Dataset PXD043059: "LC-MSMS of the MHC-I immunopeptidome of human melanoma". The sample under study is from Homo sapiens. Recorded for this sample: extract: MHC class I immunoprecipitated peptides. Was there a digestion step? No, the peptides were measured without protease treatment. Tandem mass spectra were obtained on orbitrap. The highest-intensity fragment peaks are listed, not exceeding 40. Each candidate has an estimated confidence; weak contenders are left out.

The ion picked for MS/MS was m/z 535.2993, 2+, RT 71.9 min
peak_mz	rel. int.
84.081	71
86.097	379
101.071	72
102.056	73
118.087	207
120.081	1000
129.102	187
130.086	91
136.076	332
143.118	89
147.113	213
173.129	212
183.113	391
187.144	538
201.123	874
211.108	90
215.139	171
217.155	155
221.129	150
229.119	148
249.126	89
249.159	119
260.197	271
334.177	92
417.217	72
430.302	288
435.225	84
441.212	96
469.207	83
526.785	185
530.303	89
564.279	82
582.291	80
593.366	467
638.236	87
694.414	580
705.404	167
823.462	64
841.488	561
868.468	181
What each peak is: y1 = 147.113; y2 = 260.197; y4 = 430.302; y5 = 593.366; y6 = 694.414; y7 = 841.488; b2 = 229.119; y1-H2O = 129.102; y1-NH3 = 130.086; b2-H2O = 211.108; a1 = 102.056; a2 = 201.123; precursor-NH3^2 = 526.785; int FT-CO = 221.129; int FT = 249.126; int YGI = 334.177; int TYGI = 435.225; int FTYG = 469.207; imm. K-NH3 = 84.081; imm. L/I = 86.097; imm. F = 120.081; imm. Y = 136.076
Ranking: {"EVFTYGIIK": "near certain, 99%"}
PTMs: none; Mass error: -1.4 ppm; Cleavages seen: 6 of 8; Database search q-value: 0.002; Protein: Monocarboxylate transporter 7 (SLC16A6, O15403); Protein positions: 35-43; Neutral mass: 1068.584 Da